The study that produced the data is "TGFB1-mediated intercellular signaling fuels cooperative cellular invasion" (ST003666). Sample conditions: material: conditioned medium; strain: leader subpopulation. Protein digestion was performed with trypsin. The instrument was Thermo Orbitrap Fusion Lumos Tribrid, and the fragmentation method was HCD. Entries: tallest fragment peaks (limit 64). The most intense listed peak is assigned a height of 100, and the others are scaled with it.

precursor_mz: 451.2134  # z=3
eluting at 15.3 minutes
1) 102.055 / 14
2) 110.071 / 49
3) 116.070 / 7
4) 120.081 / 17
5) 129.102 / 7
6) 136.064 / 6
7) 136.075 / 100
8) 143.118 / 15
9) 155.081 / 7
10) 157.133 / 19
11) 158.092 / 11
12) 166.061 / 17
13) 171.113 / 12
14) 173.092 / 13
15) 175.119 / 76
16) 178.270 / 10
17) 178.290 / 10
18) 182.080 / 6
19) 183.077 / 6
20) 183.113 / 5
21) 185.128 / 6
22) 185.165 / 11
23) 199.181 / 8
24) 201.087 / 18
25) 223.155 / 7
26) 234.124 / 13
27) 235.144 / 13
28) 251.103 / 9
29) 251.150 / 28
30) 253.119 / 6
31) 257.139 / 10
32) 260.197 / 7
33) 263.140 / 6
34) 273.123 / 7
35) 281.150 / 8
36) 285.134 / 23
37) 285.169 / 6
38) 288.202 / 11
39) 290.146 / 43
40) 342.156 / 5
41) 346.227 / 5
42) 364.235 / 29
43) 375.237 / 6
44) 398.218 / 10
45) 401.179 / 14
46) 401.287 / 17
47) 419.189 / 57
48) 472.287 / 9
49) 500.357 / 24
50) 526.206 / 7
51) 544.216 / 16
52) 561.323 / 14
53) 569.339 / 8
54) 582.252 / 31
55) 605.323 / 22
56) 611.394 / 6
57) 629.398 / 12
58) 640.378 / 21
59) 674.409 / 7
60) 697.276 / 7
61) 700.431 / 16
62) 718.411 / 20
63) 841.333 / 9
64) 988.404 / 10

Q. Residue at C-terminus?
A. R = arginine.

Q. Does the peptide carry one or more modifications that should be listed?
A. The answer is no.

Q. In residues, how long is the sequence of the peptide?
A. Residues: 11.

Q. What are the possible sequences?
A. IIHFGSDYEDR, probability 95%

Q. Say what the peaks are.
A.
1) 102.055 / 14 [Imm-E]
2) 110.071 / 49 [Imm-H]
3) 116.070 / 7 [n/a]
4) 120.081 / 17 [Imm-F]
5) 129.102 / 7 [n/a]
6) 136.064 / 6 [n/a]
7) 136.075 / 100 [Imm-Y]
8) 143.118 / 15 [n/a]
9) 155.081 / 7 [n/a]
10) 157.133 / 19 [n/a]
11) 158.092 / 11 [y1-17]
12) 166.061 / 17 [n/a]
13) 171.113 / 12 [n/a]
14) 173.092 / 13 [n/a]
15) 175.119 / 76 [y1]
16) 178.270 / 10 [n/a]
17) 178.290 / 10 [n/a]
18) 182.080 / 6 [n/a]
19) 183.077 / 6 [n/a]
20) 183.113 / 5 [n/a]
21) 185.128 / 6 [n/a]
22) 185.165 / 11 [n/a]
23) 199.181 / 8 [a2]
24) 201.087 / 18 [n/a]
25) 223.155 / 7 [internal IH-28]
26) 234.124 / 13 [n/a]
27) 235.144 / 13 [n/a]
28) 251.103 / 9 [n/a]
29) 251.150 / 28 [internal IH]
30) 253.119 / 6 [n/a]
31) 257.139 / 10 [internal HF-28]
32) 260.197 / 7 [n/a]
33) 263.140 / 6 [n/a]
34) 273.123 / 7 [y2-17]
35) 281.150 / 8 [n/a]
36) 285.134 / 23 [internal HF]
37) 285.169 / 6 [n/a]
38) 288.202 / 11 [n/a]
39) 290.146 / 43 [y2]
40) 342.156 / 5 [internal HFG]
41) 346.227 / 5 [b3-18]
42) 364.235 / 29 [b3]
43) 375.237 / 6 [n/a]
44) 398.218 / 10 [internal IHF]
45) 401.179 / 14 [y3-18]
46) 401.287 / 17 [n/a]
47) 419.189 / 57 [y3]
48) 472.287 / 9 [n/a]
49) 500.357 / 24 [n/a]
50) 526.206 / 7 [n/a]
51) 544.216 / 16 [n/a]
52) 561.323 / 14 [n/a]
53) 569.339 / 8 [n/a]
54) 582.252 / 31 [y4]
55) 605.323 / 22 [n/a]
56) 611.394 / 6 [n/a]
57) 629.398 / 12 [n/a]
58) 640.378 / 21 [n/a]
59) 674.409 / 7 [n/a]
60) 697.276 / 7 [y5]
61) 700.431 / 16 [n/a]
62) 718.411 / 20 [n/a]
63) 841.333 / 9 [y7]
64) 988.404 / 10 [y8]

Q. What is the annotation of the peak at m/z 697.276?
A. The peak at m/z 697.276 is y5: the last 5 residues (DYEDR), charge 1+.